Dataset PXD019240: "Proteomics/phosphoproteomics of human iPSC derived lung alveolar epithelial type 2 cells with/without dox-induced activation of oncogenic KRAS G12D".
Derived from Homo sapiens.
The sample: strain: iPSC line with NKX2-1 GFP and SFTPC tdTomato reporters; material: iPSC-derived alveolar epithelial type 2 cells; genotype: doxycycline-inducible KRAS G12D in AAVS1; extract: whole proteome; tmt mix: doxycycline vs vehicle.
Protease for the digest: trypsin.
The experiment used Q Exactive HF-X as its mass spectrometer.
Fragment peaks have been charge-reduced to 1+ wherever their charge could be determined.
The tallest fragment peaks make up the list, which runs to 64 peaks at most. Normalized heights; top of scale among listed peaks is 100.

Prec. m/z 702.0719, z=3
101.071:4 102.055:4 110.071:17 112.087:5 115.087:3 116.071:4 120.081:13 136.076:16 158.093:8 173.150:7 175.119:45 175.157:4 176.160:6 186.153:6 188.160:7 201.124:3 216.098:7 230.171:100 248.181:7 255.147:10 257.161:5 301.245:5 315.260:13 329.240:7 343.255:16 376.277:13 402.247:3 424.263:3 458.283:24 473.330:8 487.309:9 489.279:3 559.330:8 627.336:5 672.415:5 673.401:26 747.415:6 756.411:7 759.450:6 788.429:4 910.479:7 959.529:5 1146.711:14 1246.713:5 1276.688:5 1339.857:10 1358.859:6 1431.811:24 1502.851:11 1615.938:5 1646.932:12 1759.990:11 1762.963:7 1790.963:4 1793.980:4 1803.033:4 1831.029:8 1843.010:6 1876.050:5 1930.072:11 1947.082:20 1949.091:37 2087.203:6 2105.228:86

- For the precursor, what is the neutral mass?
  The expression (m/z − 1.00728) × 3 evaluates to 2103.194 Da.

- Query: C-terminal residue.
  Arginine, symbol R.

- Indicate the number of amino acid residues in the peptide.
  Peptide length = 16 residues.

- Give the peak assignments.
  * 175.119 = y_1+
* 402.247 = y_4+
* 489.279 = y_5+
* 673.401 = y_7+
* 788.429 = y_8+
* 1646.932 = y_14+
* 343.255 = b_1+
* 458.283 = b_2+
* 559.330 = b_3+
* 672.415 = b_4+
* 759.450 = b_5+
* 959.529 = b_7+
* 1431.811 = b_9+
* 1502.851 = b_10+
* 1615.938 = b_11+
* 1759.990 = b_13+
* 1831.029 = b_14+
* 158.093 = y_1-NH3+
* 257.161 = y_2-NH3+
* 315.260 = a_1+
* 1803.033 = a_14+
* 216.098 = internal-SGA
* 102.055 = imm E
* 112.087 = imm R-NH3
* 230.171 = cleaved tag

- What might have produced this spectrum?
  (tmt)-LDTLSAEK(tmt)DALSGAVR
Certainty: very strong

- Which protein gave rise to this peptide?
  Huntingtin-interacting protein 1-related protein (HIP1R, O75146), residues 549 to 564.

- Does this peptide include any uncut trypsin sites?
  n = 1; after K8.

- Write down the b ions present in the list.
  b1, b2, b3, b4, b5, b7, b9, b10, b11, b13 and b14.